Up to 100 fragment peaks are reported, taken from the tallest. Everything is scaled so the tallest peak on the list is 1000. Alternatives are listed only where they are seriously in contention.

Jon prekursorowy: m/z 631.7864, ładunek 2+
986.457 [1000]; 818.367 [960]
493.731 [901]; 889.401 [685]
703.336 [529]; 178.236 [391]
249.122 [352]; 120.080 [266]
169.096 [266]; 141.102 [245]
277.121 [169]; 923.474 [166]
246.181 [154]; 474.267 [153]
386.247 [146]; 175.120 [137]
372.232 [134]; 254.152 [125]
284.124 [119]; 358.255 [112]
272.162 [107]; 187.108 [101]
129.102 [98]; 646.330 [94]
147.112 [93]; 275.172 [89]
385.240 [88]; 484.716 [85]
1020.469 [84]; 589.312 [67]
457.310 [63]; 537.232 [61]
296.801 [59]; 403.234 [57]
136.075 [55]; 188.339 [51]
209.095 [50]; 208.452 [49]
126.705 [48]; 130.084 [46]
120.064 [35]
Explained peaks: 120.080 (imm(F)), 141.102 (internal PA-CO), 169.096 (internal PA), 175.120 (y(1)), 249.122 (a(2)), 277.121 (b(2)), 284.124 (internal PAD), 403.234 (y(3)), 474.267 (y(4)), 484.716 (y(10)-H2O^2+), 493.731 (y(10)^2+), 703.336 (y(7)), 818.367 (y(8)), 889.401 (y(9)), 986.457 (y(10))
Peptide call: FEPADGGDAVER
Estimated confidence: very strong
Competing matches: none
Mods: none
Elemental formula: C53H79N15O21
Mass error: +0.6 ppm
Explained intensity: 70%
Protein: Uncharacterized protein (I4F81_010187, A0ACC3CBW6)
Protein positions: 231-242

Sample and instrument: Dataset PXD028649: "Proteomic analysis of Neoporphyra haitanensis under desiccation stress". Derived from Pyropia haitanensis. The sample: material: thalli; treatment: desiccation to 5% relative water content. The protease here was trypsin. Instrument: Orbitrap Fusion Lumos; fragmentation: HCD.